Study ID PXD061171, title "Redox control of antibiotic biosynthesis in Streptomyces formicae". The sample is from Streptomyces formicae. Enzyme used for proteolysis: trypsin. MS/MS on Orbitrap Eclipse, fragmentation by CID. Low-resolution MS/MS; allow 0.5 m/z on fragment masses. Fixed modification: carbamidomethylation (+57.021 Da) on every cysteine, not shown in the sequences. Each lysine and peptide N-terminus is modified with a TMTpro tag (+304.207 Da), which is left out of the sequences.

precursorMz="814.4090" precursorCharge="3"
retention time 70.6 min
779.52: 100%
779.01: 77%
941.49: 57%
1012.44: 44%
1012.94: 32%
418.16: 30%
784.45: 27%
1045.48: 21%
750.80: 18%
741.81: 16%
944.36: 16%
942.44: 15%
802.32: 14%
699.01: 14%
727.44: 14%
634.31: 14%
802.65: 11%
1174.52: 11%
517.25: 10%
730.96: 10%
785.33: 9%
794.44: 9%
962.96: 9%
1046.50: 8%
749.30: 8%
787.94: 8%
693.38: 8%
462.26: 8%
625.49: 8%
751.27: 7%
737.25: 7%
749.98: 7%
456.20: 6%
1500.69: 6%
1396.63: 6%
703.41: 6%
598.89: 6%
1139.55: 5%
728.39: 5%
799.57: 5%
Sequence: QFLTM[+15.9949]PTGAETCGPLVQDR
ID confidence: 0.99
PTMs: oxidation on M5 | Matched intensity: 57% | Bonds covered: 12 of 18 | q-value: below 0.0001 | Protein's organism: Streptomyces formicae | Residues whose order the peaks leave open: Q1-L3, P6-T7, P14-L15, Q17-R19
Interpreted peaks: 941.49 b5+, 1012.44 b16++, 418.16 y3+, 784.45 y7+, 1045.48 y9+, 750.80 y14++, 741.81 y14-H2O++, 944.36 y8+, 942.44 b5+ M+1, 699.01 b10++, 727.44 y6+, 634.31 b9++, 1174.52 y10+, 517.25 y4+, 785.33 y7+ M+1, 794.44 b4+, 962.96 b15++, 1046.50 y9+ M+1, 749.30 b11++, 693.38 b3+, 625.49 b9-H2O++, 1500.69 y14+, 1396.63 b10+, 598.89 b8++, 1139.55 b7+, 728.39 y6+ M+1